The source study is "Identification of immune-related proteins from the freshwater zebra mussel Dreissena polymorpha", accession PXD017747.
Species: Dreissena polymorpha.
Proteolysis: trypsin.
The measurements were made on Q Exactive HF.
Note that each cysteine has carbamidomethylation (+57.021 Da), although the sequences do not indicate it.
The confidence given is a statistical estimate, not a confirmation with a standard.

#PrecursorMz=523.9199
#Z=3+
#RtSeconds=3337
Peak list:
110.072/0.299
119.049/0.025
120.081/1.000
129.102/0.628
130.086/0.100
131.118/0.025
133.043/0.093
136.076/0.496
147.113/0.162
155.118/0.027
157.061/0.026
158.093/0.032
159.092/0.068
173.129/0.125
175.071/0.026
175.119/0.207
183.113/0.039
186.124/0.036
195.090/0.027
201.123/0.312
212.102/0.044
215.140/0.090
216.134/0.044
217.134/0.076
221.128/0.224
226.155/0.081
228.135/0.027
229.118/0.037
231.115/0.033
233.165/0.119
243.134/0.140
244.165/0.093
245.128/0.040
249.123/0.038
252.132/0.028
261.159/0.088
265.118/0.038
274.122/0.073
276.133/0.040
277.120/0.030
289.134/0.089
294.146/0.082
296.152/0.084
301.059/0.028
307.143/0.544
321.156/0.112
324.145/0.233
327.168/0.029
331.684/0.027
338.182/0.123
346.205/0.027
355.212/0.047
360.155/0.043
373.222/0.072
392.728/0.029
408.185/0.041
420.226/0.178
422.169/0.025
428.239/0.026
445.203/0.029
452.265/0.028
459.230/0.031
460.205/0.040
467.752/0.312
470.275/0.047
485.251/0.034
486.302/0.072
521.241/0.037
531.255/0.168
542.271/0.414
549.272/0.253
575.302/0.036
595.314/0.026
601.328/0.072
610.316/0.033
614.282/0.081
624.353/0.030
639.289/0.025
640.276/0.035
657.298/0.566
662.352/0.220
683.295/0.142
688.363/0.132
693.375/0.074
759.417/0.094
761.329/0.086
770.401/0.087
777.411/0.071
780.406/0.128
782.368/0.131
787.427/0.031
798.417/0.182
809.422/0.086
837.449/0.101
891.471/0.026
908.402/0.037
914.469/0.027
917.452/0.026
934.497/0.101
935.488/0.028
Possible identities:
- SKEDATEFLEICK (high)
Modifications: only the fixed ones
Molecular formula: C67H108N16O25S
Monoisotopic mass: 1568.7392 Da
Precursor error: -0.9 ppm
Source protein: E1 ubiquitin-activating enzyme (DPMN_121144, A0A9D4JP70)
Position in protein: 344-356
Residues the ladder does not order: S1-K2, E3-D4, A5-E7
Fragment assignments:
| m/z | ion |
|---|---|
| 147.113 | y1 +K |
| 307.143 | y2 +C |
| 420.226 | y3 +I |
| 549.272 | y4 +E |
| 662.352 | y5 +L |
| 331.684 | y5++ |
| 809.422 | y6 +F |
| 216.134 | b2 +SK |
| 460.205 | b4 +ED |
| 761.329 | b7 +ATE |
| 908.402 | b8 +F |
| 129.102 | y1-H2O |
| 130.086 | y1-NH3 |
| 289.134 | y2-H2O |
| 531.255 | y4-H2O |
| 327.168 | b3-H2O |
| 614.282 | b6-H2O |
| 120.081 | immonium F |
| 133.043 | immonium C(cam) |